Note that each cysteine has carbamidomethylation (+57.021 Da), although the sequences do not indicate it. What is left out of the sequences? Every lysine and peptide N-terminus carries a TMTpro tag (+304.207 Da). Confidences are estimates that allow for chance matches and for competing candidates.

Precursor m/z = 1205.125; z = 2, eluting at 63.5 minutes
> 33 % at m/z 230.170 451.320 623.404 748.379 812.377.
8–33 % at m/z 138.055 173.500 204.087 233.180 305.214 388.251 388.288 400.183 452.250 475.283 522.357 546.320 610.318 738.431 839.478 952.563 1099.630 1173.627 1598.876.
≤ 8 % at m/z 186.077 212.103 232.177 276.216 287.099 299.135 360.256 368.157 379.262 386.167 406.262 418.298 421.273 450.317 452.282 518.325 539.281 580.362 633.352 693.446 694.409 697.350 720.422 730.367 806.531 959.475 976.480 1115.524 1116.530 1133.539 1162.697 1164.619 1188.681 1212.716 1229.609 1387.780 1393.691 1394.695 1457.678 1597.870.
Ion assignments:
b5-CH4SO: 748.38
y1: 451.32
y3: 623.40
b5: 812.38
whole tag: 305.21
y2: 522.36
y5: 839.48
y4: 738.43
b1: 452.25
y7: 1099.63
y6: 952.56
y12 M+1: 1598.88
b3-CH4SO: 546.32
b2-CH4SO: 475.28
b3: 610.32
y12: 1597.87
b2: 539.28
b4: 697.35
internal-PNS: 299.14
b4-CH4SO: 633.35
b9-CH4SO: 1133.54
y8: 1212.72
b7-CH4SO: 959.48
internal-PNSS: 386.17
b11-CH4SO M+1: 1394.70
y4-H2O: 720.42
b11-CH4SO: 1393.69
b11: 1457.68
Sequence: M(+15.99)SASDPNSSIFLTDTAK [near certain, 99%]
PTMs: oxidation on M1; Molecular formula: C91[13C]14H171N21[15N]4O36S; Calculated monoisotopic mass: 2408.2390 Da; Explained intensity: 63%; Source protein: Tryptophan--tRNA ligase, cytoplasmic (Wars1, Q6P7B0); Location: 354-370; Protein's organism: Rattus norvegicus; Precursor neutral mass: 2408.235 Da; Order not fixed by the main ion series: P6-S9

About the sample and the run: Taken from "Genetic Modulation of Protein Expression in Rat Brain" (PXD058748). The origin of the sample is Rattus norvegicus. Sample conditions: material: whole brain. Enzyme used for proteolysis: trypsin. Instrument used: Orbitrap Fusion. Fragmentation used: HCD.